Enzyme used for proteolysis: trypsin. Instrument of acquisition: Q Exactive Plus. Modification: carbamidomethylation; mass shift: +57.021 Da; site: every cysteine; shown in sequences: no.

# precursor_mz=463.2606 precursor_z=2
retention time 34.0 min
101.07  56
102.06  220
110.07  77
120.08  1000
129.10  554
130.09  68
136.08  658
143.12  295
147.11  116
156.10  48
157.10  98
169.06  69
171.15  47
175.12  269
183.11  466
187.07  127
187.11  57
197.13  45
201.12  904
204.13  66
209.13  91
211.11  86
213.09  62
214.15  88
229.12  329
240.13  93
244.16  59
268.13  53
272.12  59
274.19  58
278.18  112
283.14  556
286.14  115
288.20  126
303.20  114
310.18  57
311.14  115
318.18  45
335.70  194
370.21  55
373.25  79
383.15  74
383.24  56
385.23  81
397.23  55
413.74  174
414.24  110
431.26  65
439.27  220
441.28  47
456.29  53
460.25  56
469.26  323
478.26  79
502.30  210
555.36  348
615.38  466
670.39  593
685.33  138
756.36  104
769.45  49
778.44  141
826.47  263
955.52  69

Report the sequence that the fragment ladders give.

Neutral mass 924.507 Da (precursor m/z 463.2606, 2+).

y ladder, read from the C-terminal end, beginning with water plus a proton (19.018):
y1 147.11: +128.09 = K
y 303.20: +156.09 = a gap consistent with R, or G + V
y 431.26: +128.06 = Q
y 502.30: +71.04 = A
y 615.38: +113.08 = L/I
y 778.44: +163.06 = Y
Beyond the last y ion, up to the whole peptide (MH+): 147.07 = F

From these steps alone: FYLAQ<156.09>K. L = Leu or Ile.

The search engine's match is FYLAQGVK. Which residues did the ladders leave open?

GV accounts for the 156.09 gap (calc. 156.090).
Total: 924.507 Da calculated, 924.507 Da from the precursor.

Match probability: 0.99
Peak assignments:
- 101.07: immonium Q
- 120.08: immonium F
- 129.10: y1-H2O
- 130.09: y1-NH3
- 136.08: immonium Y
- 147.11: y1
- 283.14: a2
- 303.20: y3
- 311.14: b2
- 370.21: int LAQG
- 414.24: y4-NH3
- 431.26: y4
- 502.30: y5
- 615.38: y6
- 778.44: y7